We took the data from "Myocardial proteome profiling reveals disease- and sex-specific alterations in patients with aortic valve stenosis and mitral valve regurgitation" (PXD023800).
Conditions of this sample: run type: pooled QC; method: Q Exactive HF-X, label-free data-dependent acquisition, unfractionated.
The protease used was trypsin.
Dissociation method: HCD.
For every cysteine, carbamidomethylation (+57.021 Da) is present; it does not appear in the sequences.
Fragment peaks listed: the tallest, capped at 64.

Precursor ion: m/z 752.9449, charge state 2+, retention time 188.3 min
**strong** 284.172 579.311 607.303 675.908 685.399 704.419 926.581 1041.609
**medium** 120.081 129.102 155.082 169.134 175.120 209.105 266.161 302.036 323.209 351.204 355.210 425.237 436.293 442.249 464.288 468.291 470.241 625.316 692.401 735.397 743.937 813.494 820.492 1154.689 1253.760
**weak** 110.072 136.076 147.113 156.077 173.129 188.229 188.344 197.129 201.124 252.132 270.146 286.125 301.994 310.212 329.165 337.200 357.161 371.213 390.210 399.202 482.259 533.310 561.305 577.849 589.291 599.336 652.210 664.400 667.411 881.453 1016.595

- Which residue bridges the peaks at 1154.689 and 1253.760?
  For a gap of 99.071, the match is valine (V), with residue mass 99.068.

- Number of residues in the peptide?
  14 residues long.

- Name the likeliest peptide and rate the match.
  - PGPVLDLKPVVTNR, 0.99

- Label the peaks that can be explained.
  175.120 is y1, 390.210 is y3, 685.399 is y6, 813.494 is y7, 926.581 is y8, 1041.609 is y9, 1154.689 is y10, 577.849 is y10^2, 1253.760 is y11, 675.908 is y12^2, 704.419 is y13^2, 155.082 is b2, 252.132 is b3, 351.204 is b4, 464.288 is b5, 579.311 is b6, 692.401 is b7, 820.492 is b8, 561.305 is b6-H2O, 323.209 is a4, 436.293 is a5, 664.400 is a7, 743.937 is precursor-H2O^2, 169.134 is internal-PV-CO, 173.129 is internal-VT-CO, 197.129 is internal-PV, 201.124 is internal-VT, 310.212 is internal-PVL, 425.237 is internal-PVLD